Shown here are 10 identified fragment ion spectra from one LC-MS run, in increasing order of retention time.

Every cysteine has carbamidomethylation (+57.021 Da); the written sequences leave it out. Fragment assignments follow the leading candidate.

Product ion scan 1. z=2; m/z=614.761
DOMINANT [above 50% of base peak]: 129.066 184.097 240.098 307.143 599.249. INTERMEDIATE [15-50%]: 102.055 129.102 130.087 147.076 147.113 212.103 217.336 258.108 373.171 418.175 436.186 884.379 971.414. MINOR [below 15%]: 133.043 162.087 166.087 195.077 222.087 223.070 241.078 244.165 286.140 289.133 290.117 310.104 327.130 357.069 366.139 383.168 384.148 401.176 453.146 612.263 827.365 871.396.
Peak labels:
| m/z | ion |
|---|---|
| 147.113 | y1 |
| 307.143 | y2 |
| 436.186 | y3 |
| 599.249 | y4 |
| 827.365 | y5 |
| 884.379 | y6 |
| 971.414 | y7 |
| 258.108 | b2 |
| 129.102 | y1-H2O |
| 130.087 | y1-NH3 |
| 289.133 | y2-H2O |
| 290.117 | y2-NH3 |
| 418.175 | y3-H2O |
| 240.098 | b2-H2O |
| 327.130 | b3-H2O |
| 384.148 | b4-H2O |
| 612.263 | b5-H2O |
| 102.055 | a1 |
| 286.140 | internal-GK(+100.02) |
| 373.171 | internal-SGK(+100.02) |
| 453.146 | internal-YEC |
| 133.043 | Imm-C(cam) |
Hits: {"EQSGK(+100.02)YECK": "near certain, 99%"}
Elemental formula: C50H77N13O21S | Monoisotopic mass: 1227.5078 Da | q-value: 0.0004

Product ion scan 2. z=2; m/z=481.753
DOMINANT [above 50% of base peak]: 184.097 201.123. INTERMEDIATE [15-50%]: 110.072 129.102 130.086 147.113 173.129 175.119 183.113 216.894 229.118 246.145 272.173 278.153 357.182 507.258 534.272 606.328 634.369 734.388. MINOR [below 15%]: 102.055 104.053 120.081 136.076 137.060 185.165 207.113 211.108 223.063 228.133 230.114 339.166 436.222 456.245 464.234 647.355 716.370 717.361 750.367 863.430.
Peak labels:
| m/z | ion |
|---|---|
| 175.119 | y1 |
| 534.272 | y3 |
| 647.355 | y4 |
| 734.388 | y5 |
| 863.430 | y6 |
| 229.118 | b2 |
| 716.370 | y5-H2O |
| 717.361 | y5-NH3 |
| 211.108 | b2-H2O |
| 201.123 | a2 |
| 102.055 | Imm-E |
| 104.053 | Imm-M |
Hits: {"VESIMK(+100.02)R": "near certain, 99%"}
Elemental formula: C40H71N11O14S | Monoisotopic mass: 961.4903 Da | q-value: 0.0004

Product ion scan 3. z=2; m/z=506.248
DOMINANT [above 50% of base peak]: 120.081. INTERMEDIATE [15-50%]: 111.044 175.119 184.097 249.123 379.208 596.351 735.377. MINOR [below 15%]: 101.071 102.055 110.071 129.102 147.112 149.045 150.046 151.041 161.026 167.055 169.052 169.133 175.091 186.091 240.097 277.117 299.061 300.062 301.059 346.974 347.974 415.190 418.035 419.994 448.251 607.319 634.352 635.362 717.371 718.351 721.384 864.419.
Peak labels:
| m/z | ion |
|---|---|
| 175.119 | y1 |
| 379.208 | y3 |
| 607.319 | y4 |
| 735.377 | y5 |
| 864.419 | y6 |
| 277.117 | b2 |
| 718.351 | y5-NH3 |
| 249.123 | a2 |
| 101.071 | Imm-Q |
| 102.055 | Imm-E |
| 120.081 | Imm-F |
Hits: {"FEQK(+100.02)GFR": "near certain, 99%"}
Elemental formula: C46H66N12O14 | Monoisotopic mass: 1010.4821 Da | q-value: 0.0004

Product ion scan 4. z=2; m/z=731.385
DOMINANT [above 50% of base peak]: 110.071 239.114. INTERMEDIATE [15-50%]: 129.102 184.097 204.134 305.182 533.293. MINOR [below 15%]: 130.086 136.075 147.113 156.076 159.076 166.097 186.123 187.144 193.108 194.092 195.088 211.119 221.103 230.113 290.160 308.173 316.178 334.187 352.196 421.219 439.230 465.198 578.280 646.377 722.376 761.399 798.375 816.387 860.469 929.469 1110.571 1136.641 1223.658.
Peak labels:
| m/z | ion |
|---|---|
| 147.113 | y1 |
| 204.134 | y2 |
| 305.182 | y3 |
| 533.293 | y4 |
| 646.377 | y5 |
| 761.399 | y6 |
| 860.469 | y7 |
| 1110.571 | y9 |
| 1223.658 | y10 |
| 239.114 | b2 |
| 352.196 | b3 |
| 439.230 | b4 |
| 816.387 | b7 |
| 929.469 | b8 |
| 129.102 | y1-H2O |
| 130.086 | y1-NH3 |
| 186.123 | y2-H2O |
| 221.103 | b2-H2O |
| 334.187 | b3-H2O |
| 421.219 | b4-H2O |
| 798.375 | b7-H2O |
| 211.119 | a2 |
| 722.376 | p-H2O²⁺ |
| 159.076 | internal-TG |
| 465.198 | internal-SYVD |
| 110.071 | Imm-H |
| 136.075 | Imm-Y |
Hits: {"HTLSYVDIK(+100.02)TGK": "near certain, 99%"}
Elemental formula: C65H104N16O22 | Monoisotopic mass: 1460.7511 Da | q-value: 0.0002

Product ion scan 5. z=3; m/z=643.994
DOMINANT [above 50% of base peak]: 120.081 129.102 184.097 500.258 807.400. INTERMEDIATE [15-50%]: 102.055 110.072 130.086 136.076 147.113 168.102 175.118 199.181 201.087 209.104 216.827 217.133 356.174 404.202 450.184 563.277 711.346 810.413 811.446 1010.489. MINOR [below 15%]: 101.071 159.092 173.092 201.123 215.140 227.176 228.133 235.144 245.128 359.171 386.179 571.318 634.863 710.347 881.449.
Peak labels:
| m/z | ion |
|---|---|
| 147.113 | y1 |
| 563.277 | y5 |
| 710.347 | y6 |
| 807.400 | y7 |
| 404.202 | y7²⁺ |
| 386.179 | b3 |
| 711.346 | b5 |
| 356.174 | b5²⁺ |
| 810.413 | b6 |
| 881.449 | b7 |
| 1010.489 | b8 |
| 129.102 | y1-H2O |
| 130.086 | y1-NH3 |
| 173.092 | y3-NH3²⁺ |
| 359.171 | internal-PFN |
| 102.055 | Imm-E |
| 120.081 | Imm-F |
Hits: {"DRNPK(+100.02)VAEIPFNSTNK": "near certain, 99%"}
Elemental formula: C83H132N24O29 | Monoisotopic mass: 1928.9592 Da | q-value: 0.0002

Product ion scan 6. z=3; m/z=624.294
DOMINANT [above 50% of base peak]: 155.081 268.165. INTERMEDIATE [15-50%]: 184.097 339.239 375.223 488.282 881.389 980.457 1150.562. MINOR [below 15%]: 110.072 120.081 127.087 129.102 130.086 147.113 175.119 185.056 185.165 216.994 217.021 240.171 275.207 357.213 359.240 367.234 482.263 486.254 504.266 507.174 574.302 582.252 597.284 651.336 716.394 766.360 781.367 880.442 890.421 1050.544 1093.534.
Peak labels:
| m/z | ion |
|---|---|
| 175.119 | y1 |
| 359.240 | y3 |
| 488.282 | y4 |
| 716.394 | y5 |
| 582.252 | b5 |
| 110.072 | Imm-H |
Hits: {"DDTLHETEDVK(+100.02)EAIR": "very likely, 90%"}
Elemental formula: C77H123N21O33 | Monoisotopic mass: 1869.8592 Da | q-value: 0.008

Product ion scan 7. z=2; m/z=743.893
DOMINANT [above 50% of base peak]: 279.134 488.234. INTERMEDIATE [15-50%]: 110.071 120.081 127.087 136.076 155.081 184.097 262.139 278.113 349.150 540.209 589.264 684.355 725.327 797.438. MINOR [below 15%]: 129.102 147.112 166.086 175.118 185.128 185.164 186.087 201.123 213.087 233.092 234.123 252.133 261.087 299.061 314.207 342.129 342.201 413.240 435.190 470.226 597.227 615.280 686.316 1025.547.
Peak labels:
| m/z | ion |
|---|---|
| 147.112 | y1 |
| 262.139 | y2 |
| 488.234 | y4 |
| 684.355 | y6 |
| 797.438 | y7 |
| 1025.547 | y8 |
| 278.113 | b2 |
| 349.150 | b3 |
| 129.102 | y1-H2O |
| 470.226 | y4-H2O |
| 261.087 | b2-NH3 |
| 185.128 | internal-AL |
| 186.087 | internal-NA |
| 314.207 | internal-LK(+100.02)-CO |
| 342.129 | internal-PED |
| 342.201 | internal-LK(+100.02) |
| 413.240 | internal-ALK(+100.02) |
| 136.076 | Imm-Y |
Hits: {"YNALK(+100.02)IPVPEDK": "near certain, 99%"}
Elemental formula: C68H107N15O22 | Monoisotopic mass: 1485.7715 Da | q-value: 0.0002

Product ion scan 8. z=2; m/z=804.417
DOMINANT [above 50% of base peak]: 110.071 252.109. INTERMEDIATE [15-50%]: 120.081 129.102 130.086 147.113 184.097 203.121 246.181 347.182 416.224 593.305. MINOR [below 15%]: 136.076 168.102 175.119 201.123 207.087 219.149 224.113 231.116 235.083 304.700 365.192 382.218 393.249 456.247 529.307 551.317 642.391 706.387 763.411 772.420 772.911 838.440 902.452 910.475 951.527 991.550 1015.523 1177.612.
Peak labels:
| m/z | ion |
|---|---|
| 147.113 | y1 |
| 246.181 | y2 |
| 393.249 | y3 |
| 551.317 | y5 |
| 902.452 | y8 |
| 1015.523 | y9 |
| 252.109 | b2 |
| 365.192 | b3 |
| 593.305 | b4 |
| 706.387 | b5 |
| 763.411 | b6 |
| 910.475 | b7 |
| 129.102 | y1-H2O |
| 130.086 | y1-NH3 |
| 838.440 | y8-CH4SO |
| 951.527 | y9-CH4SO |
| 235.083 | b2-NH3 |
| 347.182 | b3-H2O |
| 224.113 | a2 |
| 772.420 | p-CH4SO²⁺ |
| 456.247 | internal-NLK(+100.02) |
| 110.071 | Imm-H |
| 120.081 | Imm-F |
Hits: {"HNLK(+100.02)LGFM(+15.99)SAFVK": "near certain, 99%"}
Elemental formula: C74H114N18O20S | Monoisotopic mass: 1606.8177 Da | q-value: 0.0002

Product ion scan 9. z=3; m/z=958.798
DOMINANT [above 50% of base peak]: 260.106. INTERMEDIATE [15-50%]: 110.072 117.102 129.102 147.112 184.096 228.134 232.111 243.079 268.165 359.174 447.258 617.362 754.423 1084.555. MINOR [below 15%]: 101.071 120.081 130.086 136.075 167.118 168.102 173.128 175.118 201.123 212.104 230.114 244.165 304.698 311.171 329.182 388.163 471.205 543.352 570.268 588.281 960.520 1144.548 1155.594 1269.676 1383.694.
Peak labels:
| m/z | ion |
|---|---|
| 147.112 | y1 |
| 447.258 | y4 |
| 617.362 | y6 |
| 754.423 | y7 |
| 1084.555 | y10 |
| 1155.594 | y11 |
| 1383.694 | y13 |
| 260.106 | b2 |
| 359.174 | b3 |
| 588.281 | b5 |
| 129.102 | y1-H2O |
| 130.086 | y1-NH3 |
| 570.268 | b5-H2O |
| 232.111 | a2 |
| 173.128 | internal-TV-CO |
| 201.123 | internal-TV |
| 212.104 | internal-QT-H2O |
| 228.134 | internal-VQ |
| 230.114 | internal-QT |
| 311.171 | internal-VQT-H2O |
| 329.182 | internal-VQT |
| 388.163 | internal-CVQ |
| 101.071 | Imm-Q |
| 110.072 | Imm-H |
Hits: {"VCVQTVESGAMTK(+100.02)DLAGCIHGLSNVK": "very likely, 90%"}
Elemental formula: C119H200N34O42S3 | Monoisotopic mass: 2873.3722 Da | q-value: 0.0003

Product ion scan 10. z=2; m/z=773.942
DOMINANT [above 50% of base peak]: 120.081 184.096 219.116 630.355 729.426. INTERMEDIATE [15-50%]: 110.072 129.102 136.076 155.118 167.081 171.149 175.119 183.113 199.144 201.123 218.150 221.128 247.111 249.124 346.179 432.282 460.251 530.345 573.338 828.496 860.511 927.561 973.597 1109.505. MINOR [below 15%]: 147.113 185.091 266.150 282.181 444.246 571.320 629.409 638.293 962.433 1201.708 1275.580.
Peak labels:
| m/z | ion |
|---|---|
| 147.113 | y1 |
| 218.150 | y2 |
| 432.282 | y4 |
| 860.511 | y8 |
| 973.597 | y9 |
| 1201.708 | y10 |
| 247.111 | b2 |
| 346.179 | b3 |
| 129.102 | y1-H2O |
| 201.123 | y2-NH3 |
| 183.113 | b2-CH4SO |
| 282.181 | b3-CH4SO |
| 219.116 | a2 |
Hits: {"M(+15.99)VVK(+100.02)LSEIVTLAK": "near certain, 99%"}
Elemental formula: C69H123N15O22S | Monoisotopic mass: 1545.8688 Da | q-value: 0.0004

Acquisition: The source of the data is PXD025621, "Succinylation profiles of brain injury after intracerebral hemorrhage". The sample was prepared from Mus musculus. Brain tissue lysed in urea buffer with nicotinamide and trichostatin A, trypsin-digested, succinyllysine peptides enriched with antibody beads, C18 ZipTip desalting; EASY-nLC 1200 reverse-phase gradient, Q Exactive HF(-X) data-dependent HCD, label-free quantification. Cleavage enzyme: trypsin. Fragmentation by HCD; spectra measured on Q Exactive HF.